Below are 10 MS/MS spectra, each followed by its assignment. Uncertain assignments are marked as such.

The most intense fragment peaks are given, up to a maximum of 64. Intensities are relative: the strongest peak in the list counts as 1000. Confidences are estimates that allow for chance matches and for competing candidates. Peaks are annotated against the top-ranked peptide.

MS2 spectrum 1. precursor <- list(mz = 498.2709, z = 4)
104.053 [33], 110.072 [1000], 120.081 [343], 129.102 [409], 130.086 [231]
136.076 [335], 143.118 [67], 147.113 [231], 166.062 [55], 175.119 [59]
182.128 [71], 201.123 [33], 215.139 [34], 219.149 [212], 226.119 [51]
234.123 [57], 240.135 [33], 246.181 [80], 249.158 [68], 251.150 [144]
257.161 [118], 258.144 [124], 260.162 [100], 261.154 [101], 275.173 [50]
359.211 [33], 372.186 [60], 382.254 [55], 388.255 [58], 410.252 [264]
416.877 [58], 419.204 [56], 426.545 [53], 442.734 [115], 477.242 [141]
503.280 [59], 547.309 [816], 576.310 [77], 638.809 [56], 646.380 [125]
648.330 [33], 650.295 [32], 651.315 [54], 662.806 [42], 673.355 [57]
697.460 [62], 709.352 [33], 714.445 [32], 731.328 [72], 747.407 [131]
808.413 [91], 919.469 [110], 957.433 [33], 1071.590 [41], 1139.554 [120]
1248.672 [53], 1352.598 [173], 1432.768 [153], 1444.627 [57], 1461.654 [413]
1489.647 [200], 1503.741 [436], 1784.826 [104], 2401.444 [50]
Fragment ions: 147.113 [y1 +K] | 275.173 [y2 +Q] | 388.255 [y3 +I] | 714.445 [y6 +LNV] | 1071.590 [y9 +YGH] | 410.252 [b3 +(carb)-RPI] | 547.309 [b4 +H] | 646.380 [b5 +V] | 359.211 [b6^2 +A] | 919.469 [b8 +SD] | 1139.554 [b10 +YG] | 638.809 [b11^2 +H] | 1503.741 [b13 +LN] | 129.102 [y1-H2O] | 130.086 [y1-NH3] | 257.161 [y2-H2O] | 258.144 [y2-NH3] | 382.254 [a3] | 251.150 [int. IH] | 110.072 [immonium H] | 136.076 [immonium Y]
Best match: (carb)-RPIHVASDYGHLNVIQK [0.90]
Elemental formula: C88H140N28O25 | Matched intensity: 55% | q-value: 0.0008 | From protein: Myotrophin (NEMVEDRAFT_v1g241764, A7RZH7) | Protein positions: 37-53 | Residues whose order the peaks leave open: R1-I3, S7-D8, Y9-G10, L12-N13

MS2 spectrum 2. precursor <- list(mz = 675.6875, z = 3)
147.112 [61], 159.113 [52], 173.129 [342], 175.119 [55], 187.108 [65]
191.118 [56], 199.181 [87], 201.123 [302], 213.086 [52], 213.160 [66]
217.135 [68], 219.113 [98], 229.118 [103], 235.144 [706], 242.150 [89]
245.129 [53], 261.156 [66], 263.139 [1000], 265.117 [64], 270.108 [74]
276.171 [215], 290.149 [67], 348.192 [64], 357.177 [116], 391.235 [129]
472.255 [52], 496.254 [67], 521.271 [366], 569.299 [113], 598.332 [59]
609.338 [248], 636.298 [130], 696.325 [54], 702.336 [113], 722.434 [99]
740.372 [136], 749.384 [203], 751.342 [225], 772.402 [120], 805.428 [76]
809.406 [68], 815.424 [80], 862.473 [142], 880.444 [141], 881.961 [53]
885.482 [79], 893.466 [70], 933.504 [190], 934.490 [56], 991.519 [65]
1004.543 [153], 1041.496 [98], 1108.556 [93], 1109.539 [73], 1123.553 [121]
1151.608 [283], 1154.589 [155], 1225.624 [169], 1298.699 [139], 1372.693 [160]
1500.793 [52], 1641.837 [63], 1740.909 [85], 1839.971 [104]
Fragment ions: 391.235 [y3 +KPF] | 609.338 [y5 +AF] | 772.402 [y6 +Y] | 1041.496 [y9 +GPD] | 1154.589 [y10 +I] | 263.139 [b2 +VY] | 881.961 [b16^2] | 521.271 [y4-NH3] | 1500.793 [y13-NH3] | 245.129 [b2-H2O] | 740.372 [b7-H2O] | 235.144 [a2] | 270.108 [int. GPD]
Best match: VYTSGLHLIGPDYAFKPF [0.90]
Elemental formula: C99H141N21O25 | Matched intensity: 36% | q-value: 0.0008 | From protein: Band 7 domain-containing protein (NEMVEDRAFT_v1g231988, A7RM36) | Protein positions: 2426-2443 | Residues whose order the peaks leave open: V1-Y2, T3-L8, G10-D12, A14-F15, P17-F18

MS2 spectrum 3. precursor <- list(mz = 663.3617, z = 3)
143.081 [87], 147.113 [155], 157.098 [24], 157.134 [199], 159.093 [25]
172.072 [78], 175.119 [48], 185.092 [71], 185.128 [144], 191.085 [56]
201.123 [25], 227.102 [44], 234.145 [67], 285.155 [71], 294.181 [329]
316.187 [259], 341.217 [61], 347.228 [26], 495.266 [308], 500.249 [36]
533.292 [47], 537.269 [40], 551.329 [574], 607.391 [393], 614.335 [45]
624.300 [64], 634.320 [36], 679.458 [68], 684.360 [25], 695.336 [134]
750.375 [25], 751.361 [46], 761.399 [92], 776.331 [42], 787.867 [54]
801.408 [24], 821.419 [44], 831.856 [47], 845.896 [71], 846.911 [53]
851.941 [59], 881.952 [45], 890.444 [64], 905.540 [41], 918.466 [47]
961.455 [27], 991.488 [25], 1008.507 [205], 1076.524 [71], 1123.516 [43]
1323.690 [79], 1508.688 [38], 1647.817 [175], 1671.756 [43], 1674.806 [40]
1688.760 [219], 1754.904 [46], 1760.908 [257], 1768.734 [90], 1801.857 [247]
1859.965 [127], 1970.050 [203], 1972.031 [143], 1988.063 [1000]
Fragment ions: 147.113 [y1 +K] | 341.217 [y3 +PP] | 679.458 [y6 +PLK] | 905.540 [y8 +PE] | 684.360 [b7] | 918.466 [b9 +YA] | 750.375 [b14-H2O^2]
Best match: SNAKPSVYAYPEPLKPPK isolated at M+2 [0.40]

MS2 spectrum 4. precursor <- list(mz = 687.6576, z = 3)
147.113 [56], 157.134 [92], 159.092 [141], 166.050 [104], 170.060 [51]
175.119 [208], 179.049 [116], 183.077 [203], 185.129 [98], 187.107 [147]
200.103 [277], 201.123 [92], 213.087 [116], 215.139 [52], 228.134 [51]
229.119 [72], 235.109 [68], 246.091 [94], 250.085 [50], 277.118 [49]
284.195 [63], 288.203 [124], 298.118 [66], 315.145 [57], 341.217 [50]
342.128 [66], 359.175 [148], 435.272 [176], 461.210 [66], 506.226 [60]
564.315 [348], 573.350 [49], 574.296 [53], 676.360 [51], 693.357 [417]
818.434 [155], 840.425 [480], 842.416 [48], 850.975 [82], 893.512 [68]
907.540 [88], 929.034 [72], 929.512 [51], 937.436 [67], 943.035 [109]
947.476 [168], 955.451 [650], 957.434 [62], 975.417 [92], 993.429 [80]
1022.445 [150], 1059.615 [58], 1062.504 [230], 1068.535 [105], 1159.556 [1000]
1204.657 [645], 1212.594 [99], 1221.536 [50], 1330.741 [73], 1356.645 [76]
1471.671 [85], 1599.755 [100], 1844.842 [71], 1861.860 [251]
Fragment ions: 175.119 [y1 +R] | 288.203 [y2 +L] | 435.272 [y3 +F] | 564.315 [y4 +E] | 693.357 [y5 +E] | 840.425 [y6 +F] | 955.451 [y7 +D] | 1068.535 [y8 +L] | 1212.594 [y10 +GS] | 1356.645 [y12 +GS] | 1471.671 [y13 +D] | 1599.755 [y14 +K] | 1861.860 [y16 +FD] | 200.103 [b2 +AQ] | 993.429 [b10] | 1221.536 [b12 +LD] | 937.436 [y7-H2O] | 1844.842 [y16-NH3] | 183.077 [b2-NH3] | 975.417 [b10-H2O] | 201.123 [int. SL] | 229.119 [int. LD] | 277.118 [int. FE] | 506.226 [int. FDKD]
Best match: AQFDKDGSGSLDFEEFLR [0.99]
Elemental formula: C91H133N23O32 | Matched intensity: 46% | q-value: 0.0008 | From protein: EF-hand domain-containing protein (NEMVEDRAFT_v1g131227, A7STK5) | Protein positions: 86-103 | Residues whose order the peaks leave open: A1-Q2, F3-D4, G7-S8, G9-S10

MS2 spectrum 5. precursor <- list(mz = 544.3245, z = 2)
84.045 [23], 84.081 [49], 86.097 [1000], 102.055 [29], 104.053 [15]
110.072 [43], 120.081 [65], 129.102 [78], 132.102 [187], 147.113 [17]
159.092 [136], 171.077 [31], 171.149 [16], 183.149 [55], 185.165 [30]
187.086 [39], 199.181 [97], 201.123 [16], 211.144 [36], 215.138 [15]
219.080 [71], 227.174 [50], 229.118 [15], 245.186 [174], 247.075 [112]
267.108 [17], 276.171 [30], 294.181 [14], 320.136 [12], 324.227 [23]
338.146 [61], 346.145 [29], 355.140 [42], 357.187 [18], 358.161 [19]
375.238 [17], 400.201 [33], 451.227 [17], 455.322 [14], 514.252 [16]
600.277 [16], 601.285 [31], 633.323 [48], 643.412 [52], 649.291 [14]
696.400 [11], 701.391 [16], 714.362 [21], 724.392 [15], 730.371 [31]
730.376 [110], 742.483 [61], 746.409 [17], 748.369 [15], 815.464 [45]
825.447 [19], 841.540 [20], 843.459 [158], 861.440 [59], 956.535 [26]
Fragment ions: 132.102 [y1 +L] | 245.186 [y2 +L] | 455.322 [y4 +PI] | 276.171 [b2 +FK] | 375.238 [b3 +V] | 633.323 [b5 +EE] | 730.376 [b6 +P] | 843.459 [b7 +I] | 956.535 [b8 +L] | 227.174 [y2-H2O] | 825.447 [b7-H2O] | 815.464 [a7] | 183.149 [int. PI-CO] | 201.123 [int. VE-CO] | 211.144 [int. PI] | 229.118 [int. VE] | 324.227 [int. PIL] | 358.161 [int. VEE] | 84.045 [immonium E-H2O] | 84.081 [immonium K-NH3] | 86.097 [immonium L/I] | 102.055 [immonium E] | 120.081 [immonium F]
Best match: FKVEEPILL [0.99]
Elemental formula: C53H86N10O14 | Matched intensity: 62% | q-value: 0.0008 | From protein: Small ribosomal subunit protein uS9 (NEMVEDRAFT_v1g245162, A7SGN4) | Protein positions: 44-52 | Residues whose order the peaks leave open: F1-K2

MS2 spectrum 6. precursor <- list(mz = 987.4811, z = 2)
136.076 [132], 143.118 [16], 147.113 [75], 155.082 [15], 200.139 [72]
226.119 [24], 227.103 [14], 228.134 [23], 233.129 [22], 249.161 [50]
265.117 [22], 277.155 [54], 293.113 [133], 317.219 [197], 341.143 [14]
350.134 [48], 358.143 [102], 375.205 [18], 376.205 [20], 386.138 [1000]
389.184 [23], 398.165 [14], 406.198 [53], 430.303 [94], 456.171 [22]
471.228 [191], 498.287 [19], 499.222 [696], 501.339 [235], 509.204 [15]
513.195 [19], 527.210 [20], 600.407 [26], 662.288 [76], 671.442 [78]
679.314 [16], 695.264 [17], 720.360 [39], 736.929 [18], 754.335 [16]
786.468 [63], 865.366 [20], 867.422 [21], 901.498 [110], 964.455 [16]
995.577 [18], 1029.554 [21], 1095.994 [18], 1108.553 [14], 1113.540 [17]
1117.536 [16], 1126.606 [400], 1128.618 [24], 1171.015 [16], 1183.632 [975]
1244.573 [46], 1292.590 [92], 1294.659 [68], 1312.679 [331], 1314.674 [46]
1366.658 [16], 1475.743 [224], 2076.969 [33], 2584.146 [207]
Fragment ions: 147.113 [y1 +K] | 317.219 [y3 +GI] | 430.303 [y4 +L] | 501.339 [y5 +A] | 600.407 [y6 +V] | 671.442 [y7 +A] | 786.468 [y8 +D] | 901.498 [y9 +D] | 1029.554 [y10 +Q] | 1126.606 [y11 +P] | 1183.632 [y12 +G] | 1312.679 [y13 +E] | 1475.743 [y14 +Y] | 386.138 [b3 +C(pyrocam)EL] | 499.222 [b4 +L] | 662.288 [b5 +Y] | 1294.659 [y13-H2O] | 358.143 [a3] | 471.228 [a4] | 155.082 [int. GP] | 226.119 [int. PQ] | 249.161 [int. LY-CO] | 265.117 [int. YE-CO] | 277.155 [int. LY] | 293.113 [int. YE] | 341.143 [int. PQD] | 350.134 [int. YEG] | 398.165 [int. GPQD] | 406.198 [int. LYE] | 456.171 [int. PQDD] | 527.210 [int. PQDDA] | 136.076 [immonium Y]
Best match: C(pyrocam)ELLYEGPQDDAVALGIK [0.70]

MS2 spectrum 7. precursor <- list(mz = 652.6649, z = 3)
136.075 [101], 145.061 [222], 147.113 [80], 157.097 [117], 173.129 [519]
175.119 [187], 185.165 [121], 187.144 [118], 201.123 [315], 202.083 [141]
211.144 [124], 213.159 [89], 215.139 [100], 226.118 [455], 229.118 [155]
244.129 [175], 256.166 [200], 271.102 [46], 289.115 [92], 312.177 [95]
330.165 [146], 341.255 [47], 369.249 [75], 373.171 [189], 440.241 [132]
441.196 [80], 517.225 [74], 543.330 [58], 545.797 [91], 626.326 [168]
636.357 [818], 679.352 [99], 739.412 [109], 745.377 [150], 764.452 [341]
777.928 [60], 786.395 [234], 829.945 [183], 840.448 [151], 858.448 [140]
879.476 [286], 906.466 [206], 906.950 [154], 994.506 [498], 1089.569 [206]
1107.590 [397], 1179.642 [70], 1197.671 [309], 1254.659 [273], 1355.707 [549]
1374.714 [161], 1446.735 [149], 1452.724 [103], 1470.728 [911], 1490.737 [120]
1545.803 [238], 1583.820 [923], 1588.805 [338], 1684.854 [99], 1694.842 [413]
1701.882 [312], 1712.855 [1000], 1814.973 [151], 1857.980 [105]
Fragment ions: 175.119 [y1 +R] | 312.177 [y2 +H] | 440.241 [y3 +Q] | 636.357 [y5 +PV] | 764.452 [y6 +K] | 879.476 [y7 +D] | 994.506 [y8 +D] | 1107.590 [y9 +L] | 1254.659 [y10 +F] | 1355.707 [y11 +T] | 1470.728 [y12 +D] | 1583.820 [y13 +L] | 1712.855 [y14 +E] | 906.466 [y15^2 +V] | 145.061 [b1 +(carb)-T] | 244.129 [b2 +V] | 373.171 [b3 +E] | 1089.569 [y9-H2O] | 1452.724 [y12-H2O] | 1694.842 [y14-H2O] | 226.118 [b2-H2O] | 201.123 [int. VE-CO] | 229.118 [int. VE] | 330.165 [int. LDT]
Best match: (carb)-TVELDTFLDDKPVQHR [0.90]
Elemental formula: C85H134N24O29 | Matched intensity: 61% | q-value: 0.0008 | From protein: Gelsolin-like domain-containing protein (NEMVEDRAFT_v1g243391, A7S7K4) | Protein positions: 111-126 | Residues whose order the peaks leave open: P12-V13

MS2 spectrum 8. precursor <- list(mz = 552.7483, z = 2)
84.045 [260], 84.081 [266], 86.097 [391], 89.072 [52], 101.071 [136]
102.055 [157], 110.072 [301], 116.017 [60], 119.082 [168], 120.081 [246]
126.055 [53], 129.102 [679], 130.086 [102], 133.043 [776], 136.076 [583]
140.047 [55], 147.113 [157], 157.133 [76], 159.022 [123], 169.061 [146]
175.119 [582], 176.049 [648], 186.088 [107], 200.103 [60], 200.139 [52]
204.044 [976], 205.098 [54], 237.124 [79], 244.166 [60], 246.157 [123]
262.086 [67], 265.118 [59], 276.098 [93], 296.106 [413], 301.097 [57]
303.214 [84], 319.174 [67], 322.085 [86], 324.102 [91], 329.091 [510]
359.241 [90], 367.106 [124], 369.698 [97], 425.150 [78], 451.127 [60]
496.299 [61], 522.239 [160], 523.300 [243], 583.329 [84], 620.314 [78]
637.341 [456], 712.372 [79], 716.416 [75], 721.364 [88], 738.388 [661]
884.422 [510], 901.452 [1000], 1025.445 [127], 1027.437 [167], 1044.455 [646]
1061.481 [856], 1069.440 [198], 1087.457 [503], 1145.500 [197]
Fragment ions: 175.119 [y1 +R] | 303.214 [y2 +K] | 523.300 [y4 +GY] | 637.341 [y5 +N] | 319.174 [y5^2] | 738.388 [y6 +T] | 369.698 [y6^2] | 901.452 [y7 +Y] | 204.044 [b1 +(carb)-C(cam)] | 367.106 [b2 +Y] | 620.314 [y5-NH3] | 721.364 [y6-NH3] | 884.422 [y7-NH3] | 176.049 [a1] | 84.081 [immonium K-NH3] | 133.043 [immonium C(cam)] | 136.076 [immonium Y]
Best match: (carb)-C(cam)YTNGYKR [0.90]
Elemental formula: C46H69N15O15S | Matched intensity: 46% | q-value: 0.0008 | From protein: Lysozyme (NEMVEDRAFT_v1g242983, A7S5E7) | Protein positions: 141-148 | Residues whose order the peaks leave open: G5-Y6

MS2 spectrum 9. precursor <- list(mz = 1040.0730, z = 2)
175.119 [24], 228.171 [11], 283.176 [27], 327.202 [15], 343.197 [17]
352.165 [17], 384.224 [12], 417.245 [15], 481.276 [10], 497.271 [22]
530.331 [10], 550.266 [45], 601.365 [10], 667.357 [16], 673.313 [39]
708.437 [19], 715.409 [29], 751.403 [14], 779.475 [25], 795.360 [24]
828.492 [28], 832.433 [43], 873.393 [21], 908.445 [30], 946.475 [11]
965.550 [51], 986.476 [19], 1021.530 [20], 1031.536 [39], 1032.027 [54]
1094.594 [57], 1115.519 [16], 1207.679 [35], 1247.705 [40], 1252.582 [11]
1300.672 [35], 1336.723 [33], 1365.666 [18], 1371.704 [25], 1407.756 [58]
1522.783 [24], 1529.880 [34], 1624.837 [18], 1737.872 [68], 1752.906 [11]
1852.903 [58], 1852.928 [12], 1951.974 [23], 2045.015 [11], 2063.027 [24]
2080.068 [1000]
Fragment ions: 352.165 [y2 +WF] | 550.266 [y4 +PT] | 832.433 [y7 +PGK] | 946.475 [y8 +N] | 1300.672 [y12] | 1371.704 [y13 +A] | 1624.837 [y16 +PGV] | 1752.906 [y18 +AG] | 228.171 [b2 +VK] | 708.437 [b8] | 779.475 [b9 +A] | 1247.705 [b14] | 1529.880 [b17 +PGK]
Best match: VKVAGPGVAPTGVNPGKPTWF [0.90]
Elemental formula: C98H151N25O25 | Matched intensity: 14% | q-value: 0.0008 | From protein: Calponin-homology (CH) domain-containing protein (NEMVEDRAFT_v1g239614, A7RNL3) | Protein positions: 1386-1406 | Residues whose order the peaks leave open: V1-K2, A4-G5, P6-V8, P10-V13, P15-K17, P18-T19, W20-F21

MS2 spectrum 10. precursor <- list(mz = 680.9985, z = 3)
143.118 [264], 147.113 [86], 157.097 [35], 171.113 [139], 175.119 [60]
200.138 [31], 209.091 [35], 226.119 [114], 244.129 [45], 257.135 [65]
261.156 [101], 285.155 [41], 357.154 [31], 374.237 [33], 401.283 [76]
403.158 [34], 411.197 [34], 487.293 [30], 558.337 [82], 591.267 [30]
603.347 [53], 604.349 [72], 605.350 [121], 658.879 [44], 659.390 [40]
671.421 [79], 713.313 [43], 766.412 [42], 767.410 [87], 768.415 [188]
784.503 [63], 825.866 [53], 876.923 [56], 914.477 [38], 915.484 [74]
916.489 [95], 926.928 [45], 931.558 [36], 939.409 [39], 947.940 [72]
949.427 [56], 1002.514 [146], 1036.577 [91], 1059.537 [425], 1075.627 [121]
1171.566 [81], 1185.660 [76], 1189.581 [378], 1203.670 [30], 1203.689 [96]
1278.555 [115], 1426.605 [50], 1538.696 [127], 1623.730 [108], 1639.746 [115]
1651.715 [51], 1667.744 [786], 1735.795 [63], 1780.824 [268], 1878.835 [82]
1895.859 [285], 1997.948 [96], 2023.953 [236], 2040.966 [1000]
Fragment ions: 147.113 [y1 +K] | 261.156 [y2 +N] | 374.237 [y3 +L] | 257.135 [b2 +(carb)-GR] | 1278.555 [b10] | 713.313 [b11^2 +F] | 1538.696 [b12 +L] | 1667.744 [b13 +E] | 1780.824 [b14 +L] | 947.940 [b15^2 +N] | 244.129 [y2-NH3] | 825.866 [b13-NH3^2] | 1639.746 [a13] | 2040.966 [p]
Best match: (carb)-GRPEEMTYRDFLELNK [0.35]

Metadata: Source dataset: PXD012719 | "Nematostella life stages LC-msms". The sample derives from Nematostella vectensis. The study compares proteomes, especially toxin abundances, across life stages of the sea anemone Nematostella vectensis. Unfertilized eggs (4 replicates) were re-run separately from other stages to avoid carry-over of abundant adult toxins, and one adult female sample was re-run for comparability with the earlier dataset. Protein digestion was performed with trypsin. MS used: Q Exactive. Fragment m/z values are singly charged equivalents where a charge could be assigned, and as recorded otherwise.